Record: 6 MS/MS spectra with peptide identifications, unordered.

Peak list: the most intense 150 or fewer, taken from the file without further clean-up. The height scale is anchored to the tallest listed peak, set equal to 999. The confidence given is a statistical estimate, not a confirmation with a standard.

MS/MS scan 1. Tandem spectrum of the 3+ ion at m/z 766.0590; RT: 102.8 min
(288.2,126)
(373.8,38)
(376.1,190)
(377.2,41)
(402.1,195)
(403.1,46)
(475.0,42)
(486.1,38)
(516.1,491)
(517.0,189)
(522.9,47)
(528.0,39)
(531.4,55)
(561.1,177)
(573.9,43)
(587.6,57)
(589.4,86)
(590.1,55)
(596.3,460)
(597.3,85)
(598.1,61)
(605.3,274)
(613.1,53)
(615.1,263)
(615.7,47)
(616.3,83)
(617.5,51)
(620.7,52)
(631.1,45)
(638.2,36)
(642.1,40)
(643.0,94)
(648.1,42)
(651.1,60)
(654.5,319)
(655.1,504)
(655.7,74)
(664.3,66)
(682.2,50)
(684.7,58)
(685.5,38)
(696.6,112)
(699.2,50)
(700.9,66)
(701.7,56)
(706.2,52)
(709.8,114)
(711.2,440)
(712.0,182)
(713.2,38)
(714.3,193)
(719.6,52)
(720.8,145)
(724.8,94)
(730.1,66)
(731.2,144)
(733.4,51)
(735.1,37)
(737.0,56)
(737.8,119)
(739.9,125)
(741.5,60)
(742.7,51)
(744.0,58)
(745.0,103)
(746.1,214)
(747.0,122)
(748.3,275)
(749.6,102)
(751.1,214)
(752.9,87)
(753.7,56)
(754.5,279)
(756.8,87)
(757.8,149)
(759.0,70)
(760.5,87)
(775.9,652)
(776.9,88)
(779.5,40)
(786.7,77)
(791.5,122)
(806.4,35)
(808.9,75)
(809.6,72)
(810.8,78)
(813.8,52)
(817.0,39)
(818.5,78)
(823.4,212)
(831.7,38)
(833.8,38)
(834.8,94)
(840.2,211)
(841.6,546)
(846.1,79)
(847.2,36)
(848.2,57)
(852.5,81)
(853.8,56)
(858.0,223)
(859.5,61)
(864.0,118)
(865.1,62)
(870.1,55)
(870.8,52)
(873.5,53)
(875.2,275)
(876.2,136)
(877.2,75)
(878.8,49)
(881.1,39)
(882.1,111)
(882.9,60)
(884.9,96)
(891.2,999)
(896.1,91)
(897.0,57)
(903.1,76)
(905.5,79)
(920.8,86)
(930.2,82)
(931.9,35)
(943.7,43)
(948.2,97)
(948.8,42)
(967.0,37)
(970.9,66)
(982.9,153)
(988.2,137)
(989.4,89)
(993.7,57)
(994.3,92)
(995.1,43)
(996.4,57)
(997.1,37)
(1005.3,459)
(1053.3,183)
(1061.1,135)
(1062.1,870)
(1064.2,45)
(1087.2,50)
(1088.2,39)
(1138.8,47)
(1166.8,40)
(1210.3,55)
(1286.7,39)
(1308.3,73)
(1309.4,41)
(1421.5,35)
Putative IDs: {"(tmt)-TAEGLNC(cam)SFVLEMVNNIR": 0.99}
Modified residues: a TMT 6/10/11-plex tag on the N-terminus and carbamidomethylation on C7
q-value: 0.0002
Taxon: Mus musculus
Measured neutral mass: 2295.155 Da
Annotated peaks: 402.1 -> y3 or b2, 516.1 -> y4, 517.0 -> y4 isotope, 596.3 -> b9-H2O++, 605.3 -> b9++, 615.1 -> y5, 655.1 -> b10++, 711.2 -> b11++, 746.1 -> y6, 747.0 -> y6 isotope, 775.9 -> b12++, 841.6 -> b13++, 875.2 -> y7, 876.2 -> y7 isotope, 891.2 -> b14++, 948.2 -> y16++ or b15++, 988.2 -> y8, 1005.3 -> b16++, 1421.5 -> b11

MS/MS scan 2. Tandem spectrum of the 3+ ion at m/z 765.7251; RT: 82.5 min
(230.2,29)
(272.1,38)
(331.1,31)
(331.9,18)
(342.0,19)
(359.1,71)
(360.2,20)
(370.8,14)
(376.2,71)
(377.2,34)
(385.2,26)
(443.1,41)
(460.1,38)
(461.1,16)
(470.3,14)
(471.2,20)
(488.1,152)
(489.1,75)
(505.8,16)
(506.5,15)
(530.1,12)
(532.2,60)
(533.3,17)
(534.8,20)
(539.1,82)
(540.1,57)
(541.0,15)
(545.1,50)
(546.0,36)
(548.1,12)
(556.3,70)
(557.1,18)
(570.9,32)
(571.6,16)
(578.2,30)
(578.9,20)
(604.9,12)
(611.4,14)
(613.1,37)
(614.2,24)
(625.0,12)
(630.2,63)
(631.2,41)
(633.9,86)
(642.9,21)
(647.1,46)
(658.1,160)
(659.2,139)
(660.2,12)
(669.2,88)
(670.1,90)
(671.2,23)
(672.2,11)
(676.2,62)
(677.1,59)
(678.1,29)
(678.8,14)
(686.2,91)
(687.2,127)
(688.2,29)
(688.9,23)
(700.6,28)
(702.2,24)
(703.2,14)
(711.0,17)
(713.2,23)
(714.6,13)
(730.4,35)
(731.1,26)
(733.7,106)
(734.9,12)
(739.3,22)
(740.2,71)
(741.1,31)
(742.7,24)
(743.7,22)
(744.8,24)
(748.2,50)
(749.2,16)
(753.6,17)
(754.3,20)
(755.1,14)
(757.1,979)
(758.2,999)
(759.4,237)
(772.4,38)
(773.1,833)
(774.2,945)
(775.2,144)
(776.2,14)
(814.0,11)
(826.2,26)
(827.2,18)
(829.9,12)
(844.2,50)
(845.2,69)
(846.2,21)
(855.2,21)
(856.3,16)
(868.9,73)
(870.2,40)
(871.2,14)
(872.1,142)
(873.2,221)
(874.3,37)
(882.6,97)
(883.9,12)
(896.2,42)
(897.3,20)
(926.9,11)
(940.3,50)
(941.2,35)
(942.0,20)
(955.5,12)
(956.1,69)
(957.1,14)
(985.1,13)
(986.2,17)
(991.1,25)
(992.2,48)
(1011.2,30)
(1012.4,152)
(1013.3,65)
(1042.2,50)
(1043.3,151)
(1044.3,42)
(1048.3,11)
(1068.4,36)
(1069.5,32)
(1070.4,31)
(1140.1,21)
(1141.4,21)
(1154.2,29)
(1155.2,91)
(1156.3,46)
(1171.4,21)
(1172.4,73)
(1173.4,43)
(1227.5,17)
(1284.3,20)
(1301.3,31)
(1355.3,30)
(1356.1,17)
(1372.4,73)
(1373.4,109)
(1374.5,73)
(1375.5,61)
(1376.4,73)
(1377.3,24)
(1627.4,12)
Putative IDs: {"(tmt)-AAALGGPEDESGAAEAHFLPR": 0.90}
Modified residues: a TMT 6/10/11-plex tag on the N-terminus
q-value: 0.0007
Taxon: Mus musculus
Measured neutral mass: 2294.153 Da
Annotated peaks: 272.1 -> y2, 385.2 -> y3, 443.1 -> b3, 532.2 -> y4, 533.3 -> y4 isotope, 539.1 -> b4-NH3, 556.3 -> b4, 557.1 -> b4 isotope, 578.2 -> y11++, 613.1 -> b5, 669.2 -> y5, 670.1 -> b6, 671.2 -> b6 isotope, 740.2 -> y6, 741.1 -> y6 isotope, 870.2 -> y17++, 873.2 -> b17-H2O++, 882.6 -> b17++, 896.2 -> b8, 897.3 -> b8 isotope, 940.3 -> y8, 941.2 -> y8 isotope, 1012.4 -> b19++, 1068.4 -> y10, 1155.2 -> y11, 1156.3 -> y11 isotope, 1355.3 -> b13, 1356.1 -> b13 isotope

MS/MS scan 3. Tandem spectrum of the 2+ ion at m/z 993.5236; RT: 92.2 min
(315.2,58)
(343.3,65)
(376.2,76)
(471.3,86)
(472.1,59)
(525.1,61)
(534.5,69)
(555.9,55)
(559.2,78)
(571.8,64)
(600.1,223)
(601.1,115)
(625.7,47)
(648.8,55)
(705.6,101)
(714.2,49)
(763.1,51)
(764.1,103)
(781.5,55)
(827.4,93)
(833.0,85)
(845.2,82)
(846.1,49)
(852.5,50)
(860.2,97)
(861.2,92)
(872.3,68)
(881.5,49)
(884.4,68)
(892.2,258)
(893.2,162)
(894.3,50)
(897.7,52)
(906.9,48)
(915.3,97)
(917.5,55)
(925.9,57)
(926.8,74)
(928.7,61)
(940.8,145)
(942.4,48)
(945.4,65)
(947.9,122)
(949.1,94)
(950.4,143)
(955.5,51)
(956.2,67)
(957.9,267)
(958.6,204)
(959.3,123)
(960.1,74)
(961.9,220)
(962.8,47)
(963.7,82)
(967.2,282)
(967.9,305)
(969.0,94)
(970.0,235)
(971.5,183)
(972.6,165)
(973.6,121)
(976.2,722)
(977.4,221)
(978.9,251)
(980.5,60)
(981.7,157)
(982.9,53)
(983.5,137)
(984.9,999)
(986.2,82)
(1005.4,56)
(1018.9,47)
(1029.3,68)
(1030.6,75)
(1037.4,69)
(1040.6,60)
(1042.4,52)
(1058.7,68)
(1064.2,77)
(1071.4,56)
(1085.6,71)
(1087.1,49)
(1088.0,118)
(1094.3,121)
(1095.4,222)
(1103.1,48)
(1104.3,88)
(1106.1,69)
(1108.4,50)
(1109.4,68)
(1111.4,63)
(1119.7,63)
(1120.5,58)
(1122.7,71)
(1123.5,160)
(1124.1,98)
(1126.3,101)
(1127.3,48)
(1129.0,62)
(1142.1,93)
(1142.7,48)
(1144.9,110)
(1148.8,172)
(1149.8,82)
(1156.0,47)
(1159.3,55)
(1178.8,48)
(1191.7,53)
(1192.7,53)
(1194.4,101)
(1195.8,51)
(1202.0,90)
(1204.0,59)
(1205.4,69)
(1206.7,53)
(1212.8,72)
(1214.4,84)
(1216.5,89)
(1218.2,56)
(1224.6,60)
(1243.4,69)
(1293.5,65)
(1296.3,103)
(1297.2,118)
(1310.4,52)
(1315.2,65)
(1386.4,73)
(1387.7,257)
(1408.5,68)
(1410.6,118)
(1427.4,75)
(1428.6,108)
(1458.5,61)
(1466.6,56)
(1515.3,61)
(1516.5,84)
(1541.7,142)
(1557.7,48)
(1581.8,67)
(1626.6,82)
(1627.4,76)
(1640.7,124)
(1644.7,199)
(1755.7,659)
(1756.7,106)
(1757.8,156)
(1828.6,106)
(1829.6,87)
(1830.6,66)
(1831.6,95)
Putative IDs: {"(tmt)-LQEYESFSTILVDGR": 0.90}
Modified residues: a TMT 6/10/11-plex tag on the N-terminus
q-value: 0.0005
Taxon: Mus musculus
Measured neutral mass: 1985.033 Da
Annotated peaks: 315.2 -> a1, 343.3 -> b1, 471.3 -> b2, 559.2 -> y5, 860.2 -> y8, 984.9 -> prec-H2O++, 1410.6 -> b10-NH3

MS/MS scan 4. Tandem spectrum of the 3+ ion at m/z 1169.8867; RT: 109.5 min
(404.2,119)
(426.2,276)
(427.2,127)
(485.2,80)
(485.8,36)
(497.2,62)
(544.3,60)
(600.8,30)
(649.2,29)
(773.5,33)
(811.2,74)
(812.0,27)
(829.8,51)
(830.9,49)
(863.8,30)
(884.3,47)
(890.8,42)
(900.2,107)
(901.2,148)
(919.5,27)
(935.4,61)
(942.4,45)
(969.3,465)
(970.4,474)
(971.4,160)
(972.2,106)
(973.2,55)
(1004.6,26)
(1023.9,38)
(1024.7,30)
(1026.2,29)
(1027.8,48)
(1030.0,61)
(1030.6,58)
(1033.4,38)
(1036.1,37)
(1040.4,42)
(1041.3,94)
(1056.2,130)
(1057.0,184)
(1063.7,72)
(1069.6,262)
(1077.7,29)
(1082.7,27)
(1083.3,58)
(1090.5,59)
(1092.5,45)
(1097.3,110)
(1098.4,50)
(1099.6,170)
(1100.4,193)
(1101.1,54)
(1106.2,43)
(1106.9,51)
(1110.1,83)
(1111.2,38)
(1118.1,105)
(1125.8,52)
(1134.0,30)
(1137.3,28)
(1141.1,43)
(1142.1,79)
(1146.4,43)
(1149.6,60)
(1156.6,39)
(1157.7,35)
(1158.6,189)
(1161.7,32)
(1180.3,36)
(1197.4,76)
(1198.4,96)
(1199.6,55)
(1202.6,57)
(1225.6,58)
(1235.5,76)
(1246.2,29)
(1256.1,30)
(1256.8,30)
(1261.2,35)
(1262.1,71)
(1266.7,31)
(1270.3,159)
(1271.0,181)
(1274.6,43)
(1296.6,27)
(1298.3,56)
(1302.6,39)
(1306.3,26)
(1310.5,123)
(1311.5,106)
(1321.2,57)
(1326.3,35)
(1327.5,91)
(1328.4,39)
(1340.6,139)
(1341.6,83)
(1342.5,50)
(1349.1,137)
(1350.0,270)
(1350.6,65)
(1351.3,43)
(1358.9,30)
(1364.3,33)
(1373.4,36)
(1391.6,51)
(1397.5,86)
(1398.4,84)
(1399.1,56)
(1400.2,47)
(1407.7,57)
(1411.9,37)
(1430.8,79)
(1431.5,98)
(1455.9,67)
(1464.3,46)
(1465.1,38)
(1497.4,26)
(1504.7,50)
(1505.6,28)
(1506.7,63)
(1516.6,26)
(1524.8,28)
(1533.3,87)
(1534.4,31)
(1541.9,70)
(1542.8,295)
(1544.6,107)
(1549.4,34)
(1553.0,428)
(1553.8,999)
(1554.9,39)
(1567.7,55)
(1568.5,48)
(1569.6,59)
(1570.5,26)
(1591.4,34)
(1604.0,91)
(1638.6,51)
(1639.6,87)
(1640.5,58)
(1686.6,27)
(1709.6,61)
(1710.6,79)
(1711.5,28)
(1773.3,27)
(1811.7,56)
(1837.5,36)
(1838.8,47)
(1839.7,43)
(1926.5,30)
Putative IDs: {"(ac)-METPFYGEEALSGLAAGASSVAGATGAPGGGGFAPPGR": 0.90}
Modified residues: acetylation on the N-terminus
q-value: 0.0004
Taxon: Mus musculus
Measured neutral mass: 3506.638 Da
Annotated peaks: 404.2 -> b3, 426.2 -> y4, 497.2 -> y5, 811.2 -> b6, 812.0 -> b6 isotope, 900.2 -> y22++, 969.3 -> y11, 1040.4 -> y12, 1056.2 -> y26++ or b21++, 1097.3 -> y13, 1098.4 -> y13 isotope, 1099.6 -> y27++, 1197.4 -> b10, 1198.4 -> y14, 1199.6 -> y14 isotope, 1256.1 -> y30++, 1270.3 -> b27++, 1310.5 -> b11, 1311.5 -> b11 isotope, 1340.6 -> y32-NH3++ or y32-H2O++, 1349.1 -> y32++, 1397.5 -> b12 or y17, 1553.0 -> y35++, 1567.7 -> b14, 1568.5 -> b14 isotope, 1709.6 -> b16, 1710.6 -> b16 isotope

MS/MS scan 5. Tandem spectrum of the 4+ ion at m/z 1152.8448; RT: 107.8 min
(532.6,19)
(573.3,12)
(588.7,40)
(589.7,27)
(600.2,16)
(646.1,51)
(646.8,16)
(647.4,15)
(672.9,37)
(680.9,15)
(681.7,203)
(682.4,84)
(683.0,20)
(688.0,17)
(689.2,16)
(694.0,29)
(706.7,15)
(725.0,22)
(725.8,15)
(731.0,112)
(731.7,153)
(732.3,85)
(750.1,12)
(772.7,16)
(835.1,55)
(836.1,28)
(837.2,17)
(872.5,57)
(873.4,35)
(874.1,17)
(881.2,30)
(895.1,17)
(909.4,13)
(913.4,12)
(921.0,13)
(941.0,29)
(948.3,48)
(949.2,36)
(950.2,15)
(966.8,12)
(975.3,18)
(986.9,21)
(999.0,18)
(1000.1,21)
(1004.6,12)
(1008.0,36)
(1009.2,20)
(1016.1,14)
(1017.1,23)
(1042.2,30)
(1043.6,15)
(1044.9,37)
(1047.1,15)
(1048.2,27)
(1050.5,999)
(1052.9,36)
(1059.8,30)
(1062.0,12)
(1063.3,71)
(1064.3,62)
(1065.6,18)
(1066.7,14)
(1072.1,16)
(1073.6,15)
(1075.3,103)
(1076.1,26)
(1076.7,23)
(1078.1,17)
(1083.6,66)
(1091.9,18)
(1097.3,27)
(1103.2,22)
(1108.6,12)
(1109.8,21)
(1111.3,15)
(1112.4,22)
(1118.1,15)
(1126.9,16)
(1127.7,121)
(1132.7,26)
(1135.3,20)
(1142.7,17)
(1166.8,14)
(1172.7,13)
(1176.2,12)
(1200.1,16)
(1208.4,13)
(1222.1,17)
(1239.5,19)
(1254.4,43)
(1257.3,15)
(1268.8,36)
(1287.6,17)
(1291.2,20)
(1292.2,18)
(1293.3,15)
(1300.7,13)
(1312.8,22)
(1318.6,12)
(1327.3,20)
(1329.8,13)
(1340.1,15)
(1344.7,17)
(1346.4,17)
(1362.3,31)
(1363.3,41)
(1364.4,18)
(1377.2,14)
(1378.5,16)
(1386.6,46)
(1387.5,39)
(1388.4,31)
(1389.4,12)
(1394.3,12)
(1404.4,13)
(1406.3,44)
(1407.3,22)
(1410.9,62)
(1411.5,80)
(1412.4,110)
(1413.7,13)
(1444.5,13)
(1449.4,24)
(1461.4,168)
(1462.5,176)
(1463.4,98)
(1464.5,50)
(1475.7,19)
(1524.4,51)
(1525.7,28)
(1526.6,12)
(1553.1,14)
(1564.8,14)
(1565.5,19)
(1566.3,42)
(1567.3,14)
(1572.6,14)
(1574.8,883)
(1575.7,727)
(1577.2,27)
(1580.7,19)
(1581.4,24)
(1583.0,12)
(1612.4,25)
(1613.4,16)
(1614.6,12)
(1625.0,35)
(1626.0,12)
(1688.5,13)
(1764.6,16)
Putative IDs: {"(tmt)-VEDDFLDLDAVPETPVFDC(cam)VMDIK(tmt)PETDPASLTVK(tmt)": 0.99}
Modified residues: a TMT 6/10/11-plex tag on the N-terminus, carbamidomethylation on C19, a TMT 6/10/11-plex tag on K24 and a TMT 6/10/11-plex tag on K35
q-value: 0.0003
Taxon: Mus musculus
Measured neutral mass: 4607.350 Da
Annotated peaks: 681.7 -> b10++, 731.7 -> b11++, 835.1 -> b5, 836.1 -> b5 isotope, 948.3 -> b6, 949.2 -> b6 isotope, 1063.3 -> b7, 1386.6 -> y11, 1387.5 -> y11 isotope, 1461.4 -> b11 or y22++, 1525.7 -> y23++, 1574.8 -> y24++

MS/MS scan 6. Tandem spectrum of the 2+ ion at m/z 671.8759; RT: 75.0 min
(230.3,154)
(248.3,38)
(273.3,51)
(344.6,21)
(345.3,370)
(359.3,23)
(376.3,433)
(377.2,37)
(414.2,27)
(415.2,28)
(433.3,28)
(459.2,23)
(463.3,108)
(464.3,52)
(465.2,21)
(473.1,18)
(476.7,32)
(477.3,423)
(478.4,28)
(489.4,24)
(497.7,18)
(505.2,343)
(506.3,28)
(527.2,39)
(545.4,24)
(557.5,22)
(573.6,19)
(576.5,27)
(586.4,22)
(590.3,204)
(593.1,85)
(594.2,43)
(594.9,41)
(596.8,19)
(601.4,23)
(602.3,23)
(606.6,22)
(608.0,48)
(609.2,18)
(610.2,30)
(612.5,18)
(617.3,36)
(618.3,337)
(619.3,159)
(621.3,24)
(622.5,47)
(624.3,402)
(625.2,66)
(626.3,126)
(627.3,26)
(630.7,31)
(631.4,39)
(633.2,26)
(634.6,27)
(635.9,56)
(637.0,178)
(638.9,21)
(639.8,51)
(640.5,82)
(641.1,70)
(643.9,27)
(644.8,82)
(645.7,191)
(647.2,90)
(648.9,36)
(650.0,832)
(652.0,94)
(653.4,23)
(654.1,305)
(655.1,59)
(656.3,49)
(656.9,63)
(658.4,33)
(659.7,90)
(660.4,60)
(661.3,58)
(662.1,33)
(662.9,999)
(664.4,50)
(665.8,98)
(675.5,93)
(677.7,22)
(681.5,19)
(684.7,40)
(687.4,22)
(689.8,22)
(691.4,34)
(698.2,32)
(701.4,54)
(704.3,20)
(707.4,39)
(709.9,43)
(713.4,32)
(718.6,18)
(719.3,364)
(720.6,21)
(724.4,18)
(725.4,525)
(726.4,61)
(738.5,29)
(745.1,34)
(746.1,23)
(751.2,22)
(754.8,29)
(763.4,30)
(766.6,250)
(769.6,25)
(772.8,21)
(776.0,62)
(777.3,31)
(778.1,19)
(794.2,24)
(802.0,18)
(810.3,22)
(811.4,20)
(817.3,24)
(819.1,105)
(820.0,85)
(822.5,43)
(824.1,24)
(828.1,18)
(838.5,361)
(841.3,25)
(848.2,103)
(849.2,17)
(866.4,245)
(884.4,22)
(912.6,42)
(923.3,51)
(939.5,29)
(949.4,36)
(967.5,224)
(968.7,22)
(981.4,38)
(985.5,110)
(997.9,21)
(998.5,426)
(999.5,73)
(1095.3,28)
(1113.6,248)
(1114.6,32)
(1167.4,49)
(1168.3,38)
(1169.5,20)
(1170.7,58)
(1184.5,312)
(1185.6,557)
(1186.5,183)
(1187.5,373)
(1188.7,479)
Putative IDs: {"(tmt)-DC(cam)LTFTK(tmt)": 0.99}
Modified residues: a TMT 6/10/11-plex tag on the N-terminus, carbamidomethylation on C2 and a TMT 6/10/11-plex tag on K7
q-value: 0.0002
Taxon: Mus musculus
Measured neutral mass: 1341.737 Da
Annotated peaks: 345.3 -> b1, 376.3 -> y1, 377.2 -> y1 isotope, 477.3 -> y2, 478.4 -> y2 isotope, 505.2 -> b2, 506.3 -> b2 isotope, 590.3 -> a3, 618.3 -> b3, 619.3 -> b3 isotope, 624.3 -> y3, 625.2 -> y3 isotope, 662.9 -> prec-H2O++, 701.4 -> b4-H2O, 707.4 -> y4-H2O, 719.3 -> b4, 725.4 -> y4, 726.4 -> y4 isotope, 838.5 -> y5, 866.4 -> b5, 967.5 -> b6, 998.5 -> y6, 999.5 -> y6 isotope

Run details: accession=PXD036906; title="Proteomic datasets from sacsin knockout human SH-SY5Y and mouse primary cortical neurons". The sample was prepared from Mus musculus. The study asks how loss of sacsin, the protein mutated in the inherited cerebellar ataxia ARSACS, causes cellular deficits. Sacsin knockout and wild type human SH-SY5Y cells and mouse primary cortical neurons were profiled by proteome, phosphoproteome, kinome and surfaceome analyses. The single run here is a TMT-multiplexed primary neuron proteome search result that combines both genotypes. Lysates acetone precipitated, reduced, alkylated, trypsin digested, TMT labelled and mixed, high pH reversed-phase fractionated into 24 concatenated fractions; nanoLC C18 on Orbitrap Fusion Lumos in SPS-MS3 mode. Proteins were cut into peptides with trypsin. Precursors were fragmented using CID. Fragments were measured at unit resolution, so match them within 0.5 m/z.